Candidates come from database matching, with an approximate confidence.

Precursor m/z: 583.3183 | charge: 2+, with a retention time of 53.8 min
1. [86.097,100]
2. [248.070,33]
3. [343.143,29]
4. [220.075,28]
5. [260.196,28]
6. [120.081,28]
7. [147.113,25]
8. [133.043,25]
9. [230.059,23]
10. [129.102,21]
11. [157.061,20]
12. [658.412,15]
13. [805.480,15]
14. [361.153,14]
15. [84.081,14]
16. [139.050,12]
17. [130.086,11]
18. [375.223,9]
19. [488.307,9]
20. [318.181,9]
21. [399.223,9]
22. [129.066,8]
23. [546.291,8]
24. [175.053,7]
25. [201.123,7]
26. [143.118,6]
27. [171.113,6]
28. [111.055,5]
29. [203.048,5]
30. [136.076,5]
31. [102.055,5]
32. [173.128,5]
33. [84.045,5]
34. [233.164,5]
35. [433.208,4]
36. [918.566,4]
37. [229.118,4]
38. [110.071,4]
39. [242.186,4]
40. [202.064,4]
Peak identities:
ion	m/z
y1 +K	147.113
y2 +I	260.196
y3 +D	375.223
y4 +L	488.307
y6 +GI	658.412
y7 +F	805.480
y8 +I	918.566
b2 +C[Carbamidomethyl]S	248.070
b3 +I	361.153
y1-H2O	129.102
y1-NH3	130.086
y2-H2O	242.186
b2-H2O	230.059
b3-H2O	343.143
a1	133.043
a2	220.075
internal GI-CO	143.118
internal GI	171.113
internal SI-CO	173.128
internal SI	201.123
internal LD	229.118
internal IFG	318.181
internal GILD	399.223
immonium K-NH3	84.081
immonium L/I	86.097
immonium F	120.081
What it could be:
- C[Carbamidomethyl]SIFGILDIK | 99%
PTMs: carbamidomethylation on C1
Error: +0.7 ppm
Matched intensity: 83%
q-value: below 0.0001
Protein: asparagine synthase (glutamine-hydrolyzing) (asnB, B6EHL2)
Protein positions: 2-11
Protein's organism: Aliivibrio salmonicida
Measured neutral mass: 1164.622 Da
Order not shown by the fragments: C1-S2, G5-I6

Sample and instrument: Sample from Aliivibrio salmonicida LFI1238. Conditions of this sample: strain: LFI1238; medium: minimal medium with 1% beta-chitin as sole carbon source; time: mid-exponential phase. Proteins were digested with trypsin. MS2 spectra: HCD, acquired on Q Exactive.